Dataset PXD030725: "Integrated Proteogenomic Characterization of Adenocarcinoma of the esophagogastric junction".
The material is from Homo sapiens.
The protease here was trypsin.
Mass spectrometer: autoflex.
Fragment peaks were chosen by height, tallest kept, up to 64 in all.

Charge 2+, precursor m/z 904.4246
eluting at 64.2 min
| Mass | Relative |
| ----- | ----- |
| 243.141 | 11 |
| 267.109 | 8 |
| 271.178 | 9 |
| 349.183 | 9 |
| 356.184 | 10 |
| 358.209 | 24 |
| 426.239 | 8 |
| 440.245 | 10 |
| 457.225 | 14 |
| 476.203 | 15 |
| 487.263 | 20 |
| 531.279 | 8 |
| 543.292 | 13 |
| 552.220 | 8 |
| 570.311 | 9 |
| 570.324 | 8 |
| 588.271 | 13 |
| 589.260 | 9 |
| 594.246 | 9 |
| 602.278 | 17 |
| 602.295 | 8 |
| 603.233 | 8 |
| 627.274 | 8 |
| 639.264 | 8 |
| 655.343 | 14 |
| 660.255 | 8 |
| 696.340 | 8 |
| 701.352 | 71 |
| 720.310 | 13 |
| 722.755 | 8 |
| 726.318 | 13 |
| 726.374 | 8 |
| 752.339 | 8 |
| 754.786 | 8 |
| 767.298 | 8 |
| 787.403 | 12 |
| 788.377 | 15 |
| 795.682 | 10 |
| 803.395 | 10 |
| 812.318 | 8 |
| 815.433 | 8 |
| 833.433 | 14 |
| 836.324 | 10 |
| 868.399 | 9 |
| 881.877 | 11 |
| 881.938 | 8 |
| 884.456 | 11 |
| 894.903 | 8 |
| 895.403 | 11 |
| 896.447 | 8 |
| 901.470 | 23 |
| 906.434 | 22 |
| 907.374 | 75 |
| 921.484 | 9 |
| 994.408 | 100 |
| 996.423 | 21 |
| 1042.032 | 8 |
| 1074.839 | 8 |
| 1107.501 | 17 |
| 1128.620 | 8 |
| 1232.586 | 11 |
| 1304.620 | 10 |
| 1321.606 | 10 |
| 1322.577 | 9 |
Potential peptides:
  MIIEDVLSPDTC(cam)VC(cam)R, highly likely, 90%
Mods: carbamidomethylation on C12 and carbamidomethylation on C14; Elemental formula: C74H126N20O26S3; Calculated mass: 1806.8314 Da; Precursor error: +1.8 ppm; Intensity explained: 39%; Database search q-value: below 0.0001; Taxon: Homo sapiens; Neutral mass: 1806.835 Da; Residues whose order the peaks leave open: M1-E4, P9-T11, C12-R15
Marked peaks:
487.26 b4
594.25 y4
602.28 b5
701.35 b6
895.40 precursor-18^2
901.47 b8
907.37 y7
994.41 y8
1107.50 y9
1321.61 y11